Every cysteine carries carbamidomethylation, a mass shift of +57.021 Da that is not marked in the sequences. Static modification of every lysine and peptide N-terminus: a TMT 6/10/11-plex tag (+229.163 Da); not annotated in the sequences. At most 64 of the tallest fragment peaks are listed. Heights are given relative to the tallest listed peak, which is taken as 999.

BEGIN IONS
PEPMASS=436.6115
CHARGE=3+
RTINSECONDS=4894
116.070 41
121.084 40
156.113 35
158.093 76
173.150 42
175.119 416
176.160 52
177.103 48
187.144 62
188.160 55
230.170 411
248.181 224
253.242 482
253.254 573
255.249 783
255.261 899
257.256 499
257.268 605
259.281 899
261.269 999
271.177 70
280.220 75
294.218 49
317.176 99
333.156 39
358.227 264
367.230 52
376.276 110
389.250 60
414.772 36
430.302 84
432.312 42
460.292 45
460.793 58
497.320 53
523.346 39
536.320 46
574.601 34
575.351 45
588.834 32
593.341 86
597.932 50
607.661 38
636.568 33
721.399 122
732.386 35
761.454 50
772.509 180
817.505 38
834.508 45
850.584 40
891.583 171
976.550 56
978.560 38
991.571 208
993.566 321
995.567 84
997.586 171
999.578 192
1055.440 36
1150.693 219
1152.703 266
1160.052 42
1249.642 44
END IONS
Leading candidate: KQGFTLR (prob. 0.90)
Chemical formula: C54[13C]8H104N14[15N]2O14; Error: -0.0 ppm; Backbone bonds with an ion: 5 of 6; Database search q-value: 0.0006; From protein: ZP domain-containing protein (MGAL_10B052630, A0A8B6FDI6); Position in protein: 226-232; Species: Mytilus galloprovincialis; Residues whose order the peaks leave open: T5-L6
Explained peaks: 175.119 [y1]; 230.170 [cleaved tag]; 772.509 [b3]; 721.399 [y6]; 593.341 [y5]; 158.093 [y1-NH3]; 271.177 [y2-NH3]; 389.250 [y3]; 294.218 [b1++]; 536.320 [y4]; 460.292 [b4++]

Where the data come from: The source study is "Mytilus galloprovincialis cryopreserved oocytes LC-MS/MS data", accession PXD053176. Sample organism: Mytilus galloprovincialis. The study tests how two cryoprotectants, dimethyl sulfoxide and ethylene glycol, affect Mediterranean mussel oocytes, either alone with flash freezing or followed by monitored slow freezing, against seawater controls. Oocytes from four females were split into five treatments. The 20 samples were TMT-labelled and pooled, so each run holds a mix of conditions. Sample conditions: material: oocytes; multiplexed conditions: seawater control, DMSO 1.5 M, ethylene glycol 1.5 M, each cryoprotectant with flash freezing or monitored slow freezing; fraction: 8. The protease here was trypsin. MS/MS acquired on LTQ Orbitrap Elite.